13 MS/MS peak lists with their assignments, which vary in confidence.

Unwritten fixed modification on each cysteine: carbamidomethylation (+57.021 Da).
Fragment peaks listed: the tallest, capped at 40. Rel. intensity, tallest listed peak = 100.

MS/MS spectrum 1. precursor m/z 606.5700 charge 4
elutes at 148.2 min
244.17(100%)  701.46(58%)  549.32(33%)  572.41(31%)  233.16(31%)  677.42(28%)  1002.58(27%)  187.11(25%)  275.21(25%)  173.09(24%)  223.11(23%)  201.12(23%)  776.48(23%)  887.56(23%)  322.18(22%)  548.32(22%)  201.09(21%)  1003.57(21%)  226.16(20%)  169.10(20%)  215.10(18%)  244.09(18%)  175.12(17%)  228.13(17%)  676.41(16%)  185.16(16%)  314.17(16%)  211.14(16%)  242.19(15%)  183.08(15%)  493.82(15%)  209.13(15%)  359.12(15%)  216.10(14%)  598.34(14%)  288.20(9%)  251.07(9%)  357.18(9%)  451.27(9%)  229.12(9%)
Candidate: EAFLNTEDKGDSLDSVEALIKK with an M+1 precursor (85%); or none of these (15%)
Assigned peaks: 701.46: y6; 572.41: y5; 1002.58: y9; 275.21: y2; 173.09: a2; 887.56: y8; 201.09: b2; 314.17: EAL internal; 183.08: b2-H2O

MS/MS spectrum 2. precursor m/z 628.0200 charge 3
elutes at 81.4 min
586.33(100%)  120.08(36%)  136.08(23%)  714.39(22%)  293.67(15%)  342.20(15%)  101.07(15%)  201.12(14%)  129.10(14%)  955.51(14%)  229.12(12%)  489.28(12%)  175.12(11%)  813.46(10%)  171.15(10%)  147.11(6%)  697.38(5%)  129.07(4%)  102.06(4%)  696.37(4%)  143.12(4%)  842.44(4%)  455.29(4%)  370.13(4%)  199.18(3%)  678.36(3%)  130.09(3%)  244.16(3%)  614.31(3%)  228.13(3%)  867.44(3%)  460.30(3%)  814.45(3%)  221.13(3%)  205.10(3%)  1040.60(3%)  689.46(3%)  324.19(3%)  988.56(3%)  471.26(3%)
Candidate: KVKVNKDDIQKMNPPK (90%)
Assigned peaks: 714.39: y6; 129.10: y1-H2O; 147.11: y1; 697.38: y6-NH3; 842.44: y7; 130.09: y1-NH3; 244.16: y2; 228.13: y4²⁺; 1040.60: b9; 324.19: y3-NH3

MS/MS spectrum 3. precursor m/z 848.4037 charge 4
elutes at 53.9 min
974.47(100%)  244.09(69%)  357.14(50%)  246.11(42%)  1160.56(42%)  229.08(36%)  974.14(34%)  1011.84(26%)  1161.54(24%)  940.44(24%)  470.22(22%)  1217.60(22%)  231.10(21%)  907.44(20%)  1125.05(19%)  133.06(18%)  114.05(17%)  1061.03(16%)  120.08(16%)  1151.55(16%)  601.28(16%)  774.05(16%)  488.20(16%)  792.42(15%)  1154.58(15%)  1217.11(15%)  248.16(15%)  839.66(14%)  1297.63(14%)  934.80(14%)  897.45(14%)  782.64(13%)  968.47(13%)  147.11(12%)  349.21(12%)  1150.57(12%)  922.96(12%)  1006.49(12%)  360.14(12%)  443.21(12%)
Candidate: (carb)-ADQLTEEQIAEFKEAFSLFDKDGDGTITTK (90%)
Assigned peaks: 1160.56: y21²⁺; 974.14: y26³⁺; 1011.84: y27³⁺; 907.44: y9; 1125.05: y20²⁺; 120.08: imm(F); 1151.55: y21-H2O²⁺; 774.05: y21³⁺; 488.20: TEEQ internal; 792.42: y8; 1217.11: y22²⁺; 248.16: y2; 1297.63: y12; 897.45: y24³⁺; 147.11: y1; 349.21: y3; 1150.57: y11; 922.96: y17²⁺; 360.14: TEE internal

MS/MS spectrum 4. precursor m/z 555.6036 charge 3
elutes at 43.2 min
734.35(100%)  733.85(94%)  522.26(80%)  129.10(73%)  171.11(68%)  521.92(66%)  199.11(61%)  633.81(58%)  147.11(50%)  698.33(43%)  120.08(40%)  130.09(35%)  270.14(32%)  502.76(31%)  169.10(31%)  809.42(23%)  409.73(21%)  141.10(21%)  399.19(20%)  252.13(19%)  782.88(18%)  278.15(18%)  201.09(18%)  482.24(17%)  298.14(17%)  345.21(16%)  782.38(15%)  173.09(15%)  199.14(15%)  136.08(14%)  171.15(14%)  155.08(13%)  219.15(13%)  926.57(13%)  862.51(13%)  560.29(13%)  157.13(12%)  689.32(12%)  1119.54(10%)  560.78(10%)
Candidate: TPAQ(deam)FDADELRAAMK (99%)
Assigned peaks: 734.35: y13²⁺ 13C; 733.85: y13²⁺; 522.26: y14³⁺ 13C; 129.10: y1-H2O; 171.11: a2; 521.92: y14³⁺; 199.11: b2; 633.81: y11²⁺; 147.11: y1; 698.33: y12²⁺; 120.08: imm(F); 130.09: y1-NH3; 270.14: b3; 502.76: y9²⁺; 169.10: PA internal; 409.73: y7²⁺; 141.10: PA-CO internal; 399.19: b4; 252.13: b3-H2O; 782.88: y14²⁺ 13C; 278.15: y2; 201.09: AQ(deam) internal; 298.14: PAQ(deam) internal; 345.21: y6²⁺; 782.38: y14²⁺; 173.09: AQ(deam)-CO internal

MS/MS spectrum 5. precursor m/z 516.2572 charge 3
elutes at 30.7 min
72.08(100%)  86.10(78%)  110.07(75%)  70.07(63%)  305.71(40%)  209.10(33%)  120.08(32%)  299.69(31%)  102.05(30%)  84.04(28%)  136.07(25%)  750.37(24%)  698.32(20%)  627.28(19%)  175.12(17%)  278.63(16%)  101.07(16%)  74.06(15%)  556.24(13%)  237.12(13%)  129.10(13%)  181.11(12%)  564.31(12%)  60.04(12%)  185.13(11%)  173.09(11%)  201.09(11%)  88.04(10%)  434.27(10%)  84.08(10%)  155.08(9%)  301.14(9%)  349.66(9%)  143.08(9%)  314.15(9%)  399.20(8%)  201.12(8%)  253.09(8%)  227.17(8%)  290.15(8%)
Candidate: HALLEADVAAHQ(deam)DR (99%)
Assigned peaks: 72.08: imm(V); 86.10: imm(L/I); 110.07: imm(H); 209.10: b2; 102.05: imm(E); 84.04: imm(E-H2O); 750.37: b7; 698.32: y6; 627.28: y5; 175.12: y1; 278.63: y4²⁺; 556.24: y4; 181.11: a2; 564.31: b5; 185.13: AL internal; 173.09: EA-CO internal; 201.09: EA internal; 88.04: imm(D); 349.66: y6²⁺; 143.08: AA internal; 314.15: y5²⁺; 399.20: y7²⁺; 227.17: LL internal; 290.15: y2

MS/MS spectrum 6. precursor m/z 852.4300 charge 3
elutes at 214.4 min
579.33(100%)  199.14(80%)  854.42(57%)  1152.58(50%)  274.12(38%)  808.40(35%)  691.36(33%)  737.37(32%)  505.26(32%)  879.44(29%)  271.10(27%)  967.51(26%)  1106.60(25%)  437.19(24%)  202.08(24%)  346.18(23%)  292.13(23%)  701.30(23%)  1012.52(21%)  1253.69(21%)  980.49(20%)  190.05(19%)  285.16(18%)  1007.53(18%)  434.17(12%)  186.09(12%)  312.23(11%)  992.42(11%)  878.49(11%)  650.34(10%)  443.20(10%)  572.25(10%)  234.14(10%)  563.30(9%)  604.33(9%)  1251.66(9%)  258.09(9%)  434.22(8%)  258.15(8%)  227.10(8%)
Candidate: VVLPCSVQEYQVGQLYSVAEASK with an M+1 precursor (50%); or VVLPCSVQEYQ(deam)VGQLYSVAEASK (30%); or VVLPCSVQ(deam)EYQVGQLYSVAEASK (5%)
Assigned peaks, taking the likeliest candidate: 199.14: b2; 854.42: y8; 1152.58: y11; 691.36: y7; 505.26: y5; 967.51: y9; 1012.52: b9; 285.16: QVG internal; 312.23: b3; 572.25: PCSVQ internal; 234.14: y2; 604.33: y6; 1251.66: y12; 434.22: y4; 258.15: SVA internal

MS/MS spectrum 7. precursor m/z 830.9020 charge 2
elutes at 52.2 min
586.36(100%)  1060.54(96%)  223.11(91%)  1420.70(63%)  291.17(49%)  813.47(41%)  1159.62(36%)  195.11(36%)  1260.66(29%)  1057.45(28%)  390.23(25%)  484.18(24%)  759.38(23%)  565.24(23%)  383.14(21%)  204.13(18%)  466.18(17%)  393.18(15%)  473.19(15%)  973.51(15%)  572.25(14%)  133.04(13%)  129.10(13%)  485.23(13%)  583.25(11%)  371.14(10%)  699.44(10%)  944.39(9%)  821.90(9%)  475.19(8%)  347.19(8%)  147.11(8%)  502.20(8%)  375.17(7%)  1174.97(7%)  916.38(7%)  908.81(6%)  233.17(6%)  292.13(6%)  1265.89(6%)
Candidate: (ac)-TPCTVSCNIPVVSGK (99%)
Assigned peaks: 586.36: y6; 1060.54: y10; 223.11: b2-H2O; 1420.70: y13; 291.17: y3; 813.47: y8; 1159.62: y11; 1260.66: y12; 1057.45: b9-H2O; 390.23: y4; 484.18: b4-H2O; 759.38: y14²⁺; 383.14: b3-H2O; 204.13: y2; 973.51: y9; 133.04: imm(C(cam)); 129.10: y1-H2O; 583.25: b5-H2O; 699.44: y7; 821.90: parent-H2O²⁺; 147.11: y1; 502.20: b4

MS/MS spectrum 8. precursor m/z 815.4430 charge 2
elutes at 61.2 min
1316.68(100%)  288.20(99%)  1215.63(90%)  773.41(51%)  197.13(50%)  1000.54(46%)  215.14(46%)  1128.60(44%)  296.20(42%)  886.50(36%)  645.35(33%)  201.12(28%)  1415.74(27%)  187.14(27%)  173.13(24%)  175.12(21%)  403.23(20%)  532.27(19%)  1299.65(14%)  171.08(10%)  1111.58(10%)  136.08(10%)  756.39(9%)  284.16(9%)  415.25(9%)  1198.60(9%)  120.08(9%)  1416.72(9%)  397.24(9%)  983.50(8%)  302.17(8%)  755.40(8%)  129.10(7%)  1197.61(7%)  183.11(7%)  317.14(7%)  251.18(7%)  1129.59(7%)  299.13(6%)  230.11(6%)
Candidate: LTVTSQNLQLEN(deam)LR (99%)
Assigned peaks: 1316.68: y11; 288.20: y2; 1215.63: y10; 773.41: y6; 197.13: b2-H2O; 1000.54: y8; 215.14: b2; 1128.60: y9; 296.20: b3-H2O; 886.50: y7; 645.35: y5; 201.12: TV internal; 1415.74: y12; 187.14: a2; 173.13: TV-CO internal; 175.12: y1; 403.23: y3; 532.27: y4; 1299.65: y11-NH3; 1111.58: y9-NH3; 756.39: y6-NH3; 284.16: TVT-H2O internal; 415.25: b4; 1198.60: y10-NH3; 397.24: b4-H2O; 302.17: TVT internal; 755.40: y6-H2O; 1197.61: y10-H2O; 183.11: TV-H2O internal; 317.14: TSQ internal; 299.13: TSQ-H2O internal

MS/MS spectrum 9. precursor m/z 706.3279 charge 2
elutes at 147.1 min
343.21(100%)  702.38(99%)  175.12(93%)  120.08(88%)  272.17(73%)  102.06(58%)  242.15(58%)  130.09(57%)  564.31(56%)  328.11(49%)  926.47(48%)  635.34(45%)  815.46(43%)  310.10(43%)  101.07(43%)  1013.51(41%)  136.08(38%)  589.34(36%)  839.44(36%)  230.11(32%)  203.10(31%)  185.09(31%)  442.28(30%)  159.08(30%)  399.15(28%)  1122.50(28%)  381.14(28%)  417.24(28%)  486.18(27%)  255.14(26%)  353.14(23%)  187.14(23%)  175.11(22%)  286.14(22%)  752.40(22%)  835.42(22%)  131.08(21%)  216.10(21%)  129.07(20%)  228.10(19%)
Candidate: (pyro)-QESASSSYFVAPR (99%)
Assigned peaks: 343.21: y3; 175.12: y1; 120.08: imm(F); 272.17: y2; 102.06: imm(E); 328.11: b3; 926.47: y8; 310.10: b3-H2O; 101.07: imm(Q); 1013.51: y9; 136.08: imm(Y); 589.34: y5; 839.44: y7; 442.28: y4; 159.08: SA internal; 399.15: b4; 381.14: b4-H2O; 486.18: b5; 255.14: y2-NH3; 752.40: y6; 131.08: SA-CO internal

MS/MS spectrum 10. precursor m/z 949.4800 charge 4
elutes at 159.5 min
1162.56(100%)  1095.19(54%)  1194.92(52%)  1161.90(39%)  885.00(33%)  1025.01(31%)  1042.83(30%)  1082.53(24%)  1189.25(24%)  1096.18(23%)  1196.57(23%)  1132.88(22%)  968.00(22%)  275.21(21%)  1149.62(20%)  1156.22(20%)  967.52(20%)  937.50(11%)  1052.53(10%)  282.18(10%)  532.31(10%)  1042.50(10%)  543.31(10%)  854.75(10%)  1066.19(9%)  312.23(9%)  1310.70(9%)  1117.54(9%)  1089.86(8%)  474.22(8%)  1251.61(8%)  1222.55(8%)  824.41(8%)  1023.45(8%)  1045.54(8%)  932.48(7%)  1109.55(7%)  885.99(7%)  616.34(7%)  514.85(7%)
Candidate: VLVSLSAGGRDEGNYLDDALVRQDAQDLYEAGEKK (90%)
Assigned peaks: 1162.56: y10-H2O; 1095.19: y30³⁺; 1194.92: y33³⁺; 1161.90: y32³⁺; 1025.01: y18²⁺; 1042.83: y28³⁺ 13C; 1082.53: y19²⁺; 1132.88: y31³⁺; 275.21: y2; 967.52: y17²⁺; 937.50: y8; 1052.53: y9; 532.31: y5; 1042.50: y28³⁺; 1066.19: y29³⁺; 312.23: b3; 1251.61: y11; 824.41: y7

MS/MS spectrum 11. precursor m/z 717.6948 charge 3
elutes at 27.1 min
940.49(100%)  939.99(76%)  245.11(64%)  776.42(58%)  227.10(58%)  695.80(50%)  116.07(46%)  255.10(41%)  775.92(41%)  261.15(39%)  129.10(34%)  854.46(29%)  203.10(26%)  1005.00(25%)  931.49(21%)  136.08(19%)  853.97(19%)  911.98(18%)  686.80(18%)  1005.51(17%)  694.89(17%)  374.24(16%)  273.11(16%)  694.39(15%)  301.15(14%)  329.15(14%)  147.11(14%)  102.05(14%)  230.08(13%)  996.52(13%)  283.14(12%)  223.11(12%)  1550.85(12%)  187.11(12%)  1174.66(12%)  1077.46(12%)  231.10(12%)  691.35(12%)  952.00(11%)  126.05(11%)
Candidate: (ac)-TEGDGVYTLNDKKQWINK (90%)
Assigned peaks: 940.49: y16²⁺ 13C; 939.99: y16²⁺; 245.11: a2; 776.42: y12²⁺ 13C; 116.07: a1; 255.10: b2-H2O; 775.92: y12²⁺; 261.15: y2; 129.10: y1-H2O; 931.49: y16-NH3²⁺; 136.08: imm(Y); 853.97: y14²⁺; 694.89: y11²⁺ 13C; 374.24: y3; 273.11: b2; 694.39: y11²⁺; 329.15: GDGV internal; 147.11: y1; 102.05: imm(E); 230.08: ND internal; 1550.85: y12

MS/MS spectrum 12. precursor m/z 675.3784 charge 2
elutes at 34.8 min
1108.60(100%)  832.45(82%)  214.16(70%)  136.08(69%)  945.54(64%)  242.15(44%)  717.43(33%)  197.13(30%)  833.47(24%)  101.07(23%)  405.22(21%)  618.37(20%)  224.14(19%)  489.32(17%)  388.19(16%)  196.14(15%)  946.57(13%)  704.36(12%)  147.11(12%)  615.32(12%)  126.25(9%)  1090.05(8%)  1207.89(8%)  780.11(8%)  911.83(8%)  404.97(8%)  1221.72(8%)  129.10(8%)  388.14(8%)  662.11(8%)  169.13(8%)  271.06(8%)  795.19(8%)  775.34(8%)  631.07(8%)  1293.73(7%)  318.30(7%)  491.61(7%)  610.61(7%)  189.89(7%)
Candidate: QLYLDVESVRK (90%)
Assigned peaks: 1108.60: y9; 832.45: y7; 214.16: a2; 136.08: imm(Y); 945.54: y8; 242.15: b2; 717.43: y6; 101.07: a1; 405.22: b3; 618.37: y5; 224.14: b2-H2O; 489.32: y4; 388.19: b3-NH3; 147.11: y1; 615.32: b5-H2O; 129.10: y1-H2O

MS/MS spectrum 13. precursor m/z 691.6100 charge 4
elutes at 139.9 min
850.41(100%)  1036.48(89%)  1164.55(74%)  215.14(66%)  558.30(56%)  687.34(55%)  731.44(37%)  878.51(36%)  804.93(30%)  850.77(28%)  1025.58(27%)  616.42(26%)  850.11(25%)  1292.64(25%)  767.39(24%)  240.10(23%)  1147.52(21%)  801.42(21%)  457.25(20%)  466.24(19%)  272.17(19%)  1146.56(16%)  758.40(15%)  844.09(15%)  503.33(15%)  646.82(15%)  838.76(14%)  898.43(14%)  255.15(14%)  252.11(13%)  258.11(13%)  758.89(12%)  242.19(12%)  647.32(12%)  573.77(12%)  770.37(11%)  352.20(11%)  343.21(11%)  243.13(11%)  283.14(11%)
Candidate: TLEQSNSKLEVQIKQWYETNAPR with an M+1 precursor (85%); or none of these (15%)
Assigned peaks: 850.41: y7; 1036.48: y8; 1164.55: y9; 215.14: b2; 558.30: y5; 687.34: y6; 850.11: y21³⁺; 1292.64: y10; 767.39: y12²⁺; 240.10: EQ-H2O internal; 1147.52: y9-NH3; 457.25: y4; 272.17: y2; 758.40: y12-H2O²⁺; 646.82: y10²⁺; 255.15: y2-NH3; 258.11: EQ internal; 758.89: y12-NH3²⁺; 242.19: KL internal; 573.77: y9-H2O²⁺; 343.21: y3; 243.13: LE internal; 283.14: NAP internal

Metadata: Sample species: Homo sapiens. The protein sample was treated with trypsin for digestion. Fragmentation by HCD.